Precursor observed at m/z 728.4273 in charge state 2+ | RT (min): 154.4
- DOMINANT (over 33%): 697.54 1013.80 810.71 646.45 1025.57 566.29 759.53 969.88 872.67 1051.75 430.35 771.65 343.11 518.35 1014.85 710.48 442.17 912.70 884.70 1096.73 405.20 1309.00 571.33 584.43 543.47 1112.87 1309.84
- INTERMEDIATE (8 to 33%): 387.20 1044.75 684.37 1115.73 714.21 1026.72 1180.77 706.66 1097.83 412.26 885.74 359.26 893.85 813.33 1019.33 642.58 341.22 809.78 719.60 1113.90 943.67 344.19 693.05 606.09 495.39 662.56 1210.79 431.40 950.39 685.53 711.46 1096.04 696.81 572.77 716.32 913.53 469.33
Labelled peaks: 405.20 [y3]; 518.35 [y4]; 646.45 [y5]; 759.53 [y6]; 872.67 [y7]; 943.67 [y8]; 1044.75 [y9]; 1115.73 [y10]; 341.22 [b3]; 412.26 [b4]; 584.43 [b6]; 697.54 [b7]; 810.71 [b8]; 1051.75 [b10]; 1180.77 [b11]; 1210.79 [y11-H2O]; 606.09 [y11-H2O^2]; 495.39 [b5-H2O]; 719.60 [p-H2O^2]
Proposed peptide: (+43.01)-ALIATAILQLEEK
How sure: 0.85
Mods: carbamylation on the N-terminus | Chemical formula: C65H114N16O21 | Theoretical neutral mass: 1454.8344 Da | Precursor error: +3.8 ppm | Matched intensity: 36% | Bonds covered: 9 of 12 | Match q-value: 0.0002 | Protein match: Putative penicillin-binding protein PbpX (pbpX, O31773) | Position in protein: 138-150 | Order taken from the database: A1-I3, E12-K13

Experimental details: The sample comes from Bacillus subtilis subsp. subtilis str. 168. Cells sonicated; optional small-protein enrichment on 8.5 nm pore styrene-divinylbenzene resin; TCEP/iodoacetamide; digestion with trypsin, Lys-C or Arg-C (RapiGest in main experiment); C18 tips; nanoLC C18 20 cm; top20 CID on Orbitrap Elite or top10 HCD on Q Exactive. Sample conditions: strain: 168 trp+; material: cells; extract: Lys-C digest; method: LTQ Orbitrap Elite, CID. Protease used: trypsin. Fragmentation mode: CID. Fragment tolerance: 0.5 m/z.